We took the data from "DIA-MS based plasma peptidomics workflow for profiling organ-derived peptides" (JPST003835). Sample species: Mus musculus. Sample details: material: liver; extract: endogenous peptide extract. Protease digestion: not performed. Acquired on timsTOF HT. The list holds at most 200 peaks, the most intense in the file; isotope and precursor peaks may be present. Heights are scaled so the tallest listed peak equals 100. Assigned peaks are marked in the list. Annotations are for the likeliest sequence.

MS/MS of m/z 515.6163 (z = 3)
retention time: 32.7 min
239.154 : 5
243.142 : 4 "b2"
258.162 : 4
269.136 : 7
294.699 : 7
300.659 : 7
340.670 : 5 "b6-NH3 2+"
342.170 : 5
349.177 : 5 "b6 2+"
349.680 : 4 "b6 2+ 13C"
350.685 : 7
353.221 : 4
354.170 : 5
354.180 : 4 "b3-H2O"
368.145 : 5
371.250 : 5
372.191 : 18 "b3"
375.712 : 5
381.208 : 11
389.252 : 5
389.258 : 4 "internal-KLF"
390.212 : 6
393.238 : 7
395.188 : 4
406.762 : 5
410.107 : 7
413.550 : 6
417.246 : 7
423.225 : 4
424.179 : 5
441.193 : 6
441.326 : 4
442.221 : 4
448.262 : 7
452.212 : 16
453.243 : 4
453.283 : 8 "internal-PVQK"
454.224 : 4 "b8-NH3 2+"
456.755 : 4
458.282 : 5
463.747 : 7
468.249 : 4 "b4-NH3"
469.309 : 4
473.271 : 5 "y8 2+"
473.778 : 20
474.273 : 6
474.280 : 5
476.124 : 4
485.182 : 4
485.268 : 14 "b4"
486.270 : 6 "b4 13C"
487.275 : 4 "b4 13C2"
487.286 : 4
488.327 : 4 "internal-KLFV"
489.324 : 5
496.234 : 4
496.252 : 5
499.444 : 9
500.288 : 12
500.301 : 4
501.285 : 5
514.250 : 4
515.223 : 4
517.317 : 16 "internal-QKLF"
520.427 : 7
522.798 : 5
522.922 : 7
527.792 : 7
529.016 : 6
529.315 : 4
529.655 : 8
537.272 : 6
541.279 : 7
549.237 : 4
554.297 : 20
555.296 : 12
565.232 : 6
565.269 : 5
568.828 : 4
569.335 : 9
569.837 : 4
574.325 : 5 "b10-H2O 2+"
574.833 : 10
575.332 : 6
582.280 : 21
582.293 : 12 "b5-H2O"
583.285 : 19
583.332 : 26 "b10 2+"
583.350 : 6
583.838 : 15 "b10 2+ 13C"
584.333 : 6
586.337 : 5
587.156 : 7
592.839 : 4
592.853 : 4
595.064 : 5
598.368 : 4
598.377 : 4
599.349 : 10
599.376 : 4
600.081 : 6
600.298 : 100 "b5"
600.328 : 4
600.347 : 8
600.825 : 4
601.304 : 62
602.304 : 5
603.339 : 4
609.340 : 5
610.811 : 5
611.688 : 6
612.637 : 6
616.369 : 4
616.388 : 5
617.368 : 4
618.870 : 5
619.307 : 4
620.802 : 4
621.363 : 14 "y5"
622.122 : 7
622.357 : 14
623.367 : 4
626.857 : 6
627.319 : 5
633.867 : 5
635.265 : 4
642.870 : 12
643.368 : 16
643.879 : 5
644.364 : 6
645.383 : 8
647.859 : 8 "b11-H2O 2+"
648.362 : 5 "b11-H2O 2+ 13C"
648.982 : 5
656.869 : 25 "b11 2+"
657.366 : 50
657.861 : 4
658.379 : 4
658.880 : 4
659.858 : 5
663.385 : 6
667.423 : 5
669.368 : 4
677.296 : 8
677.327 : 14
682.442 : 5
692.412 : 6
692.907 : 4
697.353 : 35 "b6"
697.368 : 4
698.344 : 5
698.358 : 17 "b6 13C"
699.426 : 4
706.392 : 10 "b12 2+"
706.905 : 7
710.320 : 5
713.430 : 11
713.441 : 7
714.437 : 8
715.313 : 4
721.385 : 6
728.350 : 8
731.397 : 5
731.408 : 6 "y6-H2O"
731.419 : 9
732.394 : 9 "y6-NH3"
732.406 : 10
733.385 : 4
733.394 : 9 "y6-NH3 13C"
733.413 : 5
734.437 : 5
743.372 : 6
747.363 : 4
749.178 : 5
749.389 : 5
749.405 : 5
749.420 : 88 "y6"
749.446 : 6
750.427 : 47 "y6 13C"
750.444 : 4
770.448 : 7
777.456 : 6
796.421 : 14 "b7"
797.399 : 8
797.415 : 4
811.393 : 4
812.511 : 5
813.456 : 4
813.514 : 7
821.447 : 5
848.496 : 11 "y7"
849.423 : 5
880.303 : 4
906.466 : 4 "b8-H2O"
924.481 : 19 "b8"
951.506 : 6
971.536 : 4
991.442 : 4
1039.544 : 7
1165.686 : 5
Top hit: NKELDPVQKLFVD (99%)
Modifications: none; Calculated mass: 1543.8246 Da; Precursor mass error: +1.6 ppm